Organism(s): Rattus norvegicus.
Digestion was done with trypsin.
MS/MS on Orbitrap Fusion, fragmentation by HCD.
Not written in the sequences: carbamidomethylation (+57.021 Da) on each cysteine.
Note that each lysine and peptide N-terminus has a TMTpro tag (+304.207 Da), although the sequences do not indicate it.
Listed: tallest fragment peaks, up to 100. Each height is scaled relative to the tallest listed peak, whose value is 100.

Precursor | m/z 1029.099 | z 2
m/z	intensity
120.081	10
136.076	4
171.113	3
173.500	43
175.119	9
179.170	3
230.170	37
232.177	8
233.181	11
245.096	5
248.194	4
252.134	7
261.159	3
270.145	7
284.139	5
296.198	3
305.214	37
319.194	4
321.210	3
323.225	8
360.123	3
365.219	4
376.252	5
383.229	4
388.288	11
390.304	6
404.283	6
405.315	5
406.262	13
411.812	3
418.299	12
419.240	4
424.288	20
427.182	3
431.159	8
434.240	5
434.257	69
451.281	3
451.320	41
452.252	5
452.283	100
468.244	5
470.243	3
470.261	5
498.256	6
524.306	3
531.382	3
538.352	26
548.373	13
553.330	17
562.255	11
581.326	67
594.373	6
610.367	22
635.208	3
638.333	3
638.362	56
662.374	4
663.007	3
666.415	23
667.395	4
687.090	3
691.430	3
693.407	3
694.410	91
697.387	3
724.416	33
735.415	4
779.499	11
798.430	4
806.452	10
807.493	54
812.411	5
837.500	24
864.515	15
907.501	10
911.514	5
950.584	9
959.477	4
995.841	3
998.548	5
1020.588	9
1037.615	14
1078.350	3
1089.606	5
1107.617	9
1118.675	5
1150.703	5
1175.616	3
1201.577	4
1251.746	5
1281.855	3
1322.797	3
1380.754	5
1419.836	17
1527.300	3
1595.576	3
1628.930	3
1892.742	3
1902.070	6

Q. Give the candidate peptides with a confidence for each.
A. FWPATLSILGESK
Reliability: 0.99

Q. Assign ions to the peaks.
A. 451.320 y1, 538.352 y2, 667.395 y3, 724.416 y4, 837.500 y5, 950.584 y6, 1037.615 y7, 1150.703 y8, 1251.746 y9, 1322.797 y10, 1419.836 y11, 452.283 b1, 638.362 b2, 735.415 b3, 806.452 b4, 907.501 b5, 1020.588 b6, 1107.617 b7, 1089.606 b7-H2O, 424.288 a1, 610.367 a2, 252.134 internal PAT-H2O, 270.145 internal PAT, 383.229 internal PATL, 470.261 internal PATLS, 120.081 immonium F, 305.214 intact tag